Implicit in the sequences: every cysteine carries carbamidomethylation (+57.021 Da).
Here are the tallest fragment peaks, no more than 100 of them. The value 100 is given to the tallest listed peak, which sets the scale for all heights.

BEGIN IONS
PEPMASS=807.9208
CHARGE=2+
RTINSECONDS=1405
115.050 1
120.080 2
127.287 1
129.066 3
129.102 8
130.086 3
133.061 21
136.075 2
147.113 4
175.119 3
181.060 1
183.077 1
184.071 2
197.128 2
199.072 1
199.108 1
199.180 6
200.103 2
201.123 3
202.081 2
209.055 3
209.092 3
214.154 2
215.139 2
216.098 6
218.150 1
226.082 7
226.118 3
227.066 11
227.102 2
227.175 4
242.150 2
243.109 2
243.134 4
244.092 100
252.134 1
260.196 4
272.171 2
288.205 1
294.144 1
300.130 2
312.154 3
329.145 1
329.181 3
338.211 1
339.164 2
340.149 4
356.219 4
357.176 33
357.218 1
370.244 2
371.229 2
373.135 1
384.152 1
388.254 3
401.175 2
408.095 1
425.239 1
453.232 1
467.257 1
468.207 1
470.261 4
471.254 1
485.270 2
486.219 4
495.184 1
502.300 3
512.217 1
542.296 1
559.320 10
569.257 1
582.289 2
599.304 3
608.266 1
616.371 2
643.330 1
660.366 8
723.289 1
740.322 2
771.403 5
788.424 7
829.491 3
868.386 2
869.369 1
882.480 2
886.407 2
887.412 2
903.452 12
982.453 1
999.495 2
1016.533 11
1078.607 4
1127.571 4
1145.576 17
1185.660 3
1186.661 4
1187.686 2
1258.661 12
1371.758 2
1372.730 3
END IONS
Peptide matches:
- DQIIELDQTGNQLK	0.99
Modifications: none; Formula: C68H115N19O26; Backbone bonds with an ion: 12 of 13; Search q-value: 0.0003; Organism: Homo sapiens; Precursor neutral mass: 1613.827 Da
Annotation:
244.092 → b2
357.176 → b3
1145.576 → y10
1258.661 → y11
903.452 → y8
1016.533 → y9
227.066 → b2-NH3
559.320 → y5
129.102 → y1-H2O
660.366 → y6
788.424 → y7
226.082 → b2-H2O
216.098 → a2
199.180 → internal II-CO
771.403 → y7-NH3
356.219 → internal IIE
227.175 → internal II
340.149 → b3-NH3
486.219 → internal ELDQ
243.134 → internal IE
260.196 → y2
147.113 → y1
470.261 → b4
1127.571 → y10-H2O
130.086 → y1-NH3
599.304 → b5
388.254 → y3
329.181 → a3
502.300 → y4
371.229 → y3-NH3
215.139 → internal IE-CO
401.175 → internal QTGN
242.150 → internal QI
243.109 → internal NQ
485.270 → y4-NH3
370.244 → y3-H2O
300.130 → internal GNQ
339.164 → b3-H2O
214.154 → internal QI-CO
542.296 → y5-NH3
453.232 → b4-NH3

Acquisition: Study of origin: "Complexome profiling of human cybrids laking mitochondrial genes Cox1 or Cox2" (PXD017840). Taxonomy: Homo sapiens. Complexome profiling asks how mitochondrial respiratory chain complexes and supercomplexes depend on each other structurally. Blue-native PAGE of mitochondrial complexes, lanes cut into 60 slices; in-gel reduction, alkylation, trypsin digestion; nano-LC C18 30 min gradient on Q Exactive Plus, data-dependent acquisition, label-free. The sample: run type: fraction series; strain: 143B osteosarcoma-derived cybrid; genotype: lacking mitochondrial MT-CO2 (Cox2); extract: blue-native gel slice, in-gel tryptic digest; fraction: 37. Digest: trypsin. Method used for fragmentation: HCD.